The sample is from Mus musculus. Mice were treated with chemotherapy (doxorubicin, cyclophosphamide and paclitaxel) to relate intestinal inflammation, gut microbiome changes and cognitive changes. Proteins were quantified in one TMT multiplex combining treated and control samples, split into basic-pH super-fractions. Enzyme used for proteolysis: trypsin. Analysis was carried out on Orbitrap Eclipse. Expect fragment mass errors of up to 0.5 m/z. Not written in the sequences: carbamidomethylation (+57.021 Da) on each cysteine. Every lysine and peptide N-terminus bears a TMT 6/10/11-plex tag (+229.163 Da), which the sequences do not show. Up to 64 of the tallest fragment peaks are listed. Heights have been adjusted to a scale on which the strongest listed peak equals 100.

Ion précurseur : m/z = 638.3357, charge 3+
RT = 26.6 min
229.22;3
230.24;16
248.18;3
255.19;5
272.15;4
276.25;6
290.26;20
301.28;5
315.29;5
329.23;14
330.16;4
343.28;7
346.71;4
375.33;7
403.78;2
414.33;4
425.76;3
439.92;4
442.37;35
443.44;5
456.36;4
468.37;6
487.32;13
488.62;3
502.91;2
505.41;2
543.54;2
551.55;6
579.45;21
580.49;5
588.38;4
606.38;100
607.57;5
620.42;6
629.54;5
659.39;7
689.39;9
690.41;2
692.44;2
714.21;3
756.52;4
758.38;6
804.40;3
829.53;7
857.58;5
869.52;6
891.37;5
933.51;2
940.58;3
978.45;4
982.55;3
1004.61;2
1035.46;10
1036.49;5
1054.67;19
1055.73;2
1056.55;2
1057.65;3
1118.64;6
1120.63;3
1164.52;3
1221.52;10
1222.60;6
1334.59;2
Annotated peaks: 487.32 -> y4, 689.39 -> y6 +SD, 804.40 -> y7 +D, 891.37 -> y8 +S, 978.45 -> y9 +S, 1035.46 -> y10 +G, 1164.52 -> y11 +E, 1221.52 -> y12 +G, 1334.59 -> y13 +L, 329.23 -> b1 +V, 442.37 -> b2 +I, 579.45 -> b3 +H, 290.26 -> b3++, 692.44 -> b4 +L, 346.71 -> b4++, 375.33 -> b5++ +G, 439.92 -> b6++ +E, 468.37 -> b7++ +G, 1004.61 -> b8-H2O, 301.28 -> a1, 414.33 -> a2, 443.44 -> b2 13C, 580.49 -> b3 13C, 690.41 -> y6 13C, 1036.49 -> y10 13C, 1222.60 -> y12 13C
Hits: {"VIHLGEGSSDSDQAIR": "very strong"}
Mods: only the fixed ones; Formula: C77[13C]4H134N23[15N]O29; Error: -0.0 ppm; Intensity explained: 42%; Bonds covered: 11 of 15; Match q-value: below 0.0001; Protein's organism: Mus musculus; Order taken from the database: S11-D12, Q13-R16